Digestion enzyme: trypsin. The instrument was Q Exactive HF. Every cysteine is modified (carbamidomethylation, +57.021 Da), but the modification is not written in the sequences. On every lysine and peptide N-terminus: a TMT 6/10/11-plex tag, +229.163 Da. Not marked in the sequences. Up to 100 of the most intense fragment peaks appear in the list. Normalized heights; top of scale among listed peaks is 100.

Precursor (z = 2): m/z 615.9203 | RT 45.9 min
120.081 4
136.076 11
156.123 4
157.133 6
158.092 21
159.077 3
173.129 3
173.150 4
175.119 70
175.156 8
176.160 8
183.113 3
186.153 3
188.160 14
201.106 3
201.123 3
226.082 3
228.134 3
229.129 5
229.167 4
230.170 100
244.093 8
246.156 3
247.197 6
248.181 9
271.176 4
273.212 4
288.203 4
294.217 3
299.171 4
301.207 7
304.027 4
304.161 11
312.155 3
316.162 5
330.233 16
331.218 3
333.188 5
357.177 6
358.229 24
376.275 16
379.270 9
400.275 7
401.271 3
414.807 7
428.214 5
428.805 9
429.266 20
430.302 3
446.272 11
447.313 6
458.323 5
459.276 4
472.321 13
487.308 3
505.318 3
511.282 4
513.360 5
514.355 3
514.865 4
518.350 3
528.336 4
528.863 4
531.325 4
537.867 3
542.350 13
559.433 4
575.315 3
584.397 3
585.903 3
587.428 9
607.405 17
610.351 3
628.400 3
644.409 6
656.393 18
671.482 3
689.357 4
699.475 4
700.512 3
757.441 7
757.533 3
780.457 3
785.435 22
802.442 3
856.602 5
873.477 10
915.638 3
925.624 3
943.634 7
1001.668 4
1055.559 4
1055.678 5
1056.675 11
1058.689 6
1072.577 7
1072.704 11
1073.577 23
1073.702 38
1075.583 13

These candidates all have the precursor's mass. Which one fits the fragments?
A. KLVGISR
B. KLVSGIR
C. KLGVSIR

C

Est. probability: 0.95
Peak annotations: y1+ (175.119), y2+ (288.203), y5+ (531.325), y6+ (644.409), b1+ (587.428), b2+ (700.512), b3+ (757.533), b4+ (856.602), b4++ (428.805), b5+ (943.634), b5++ (472.321), b6++ (528.863), y1-NH3+ (158.092), y2-NH3+ (271.176), b5-H2O+ (925.624), a1+ (559.433), a5+ (915.638), p-NH3++ (607.405), cleaved tag (230.170)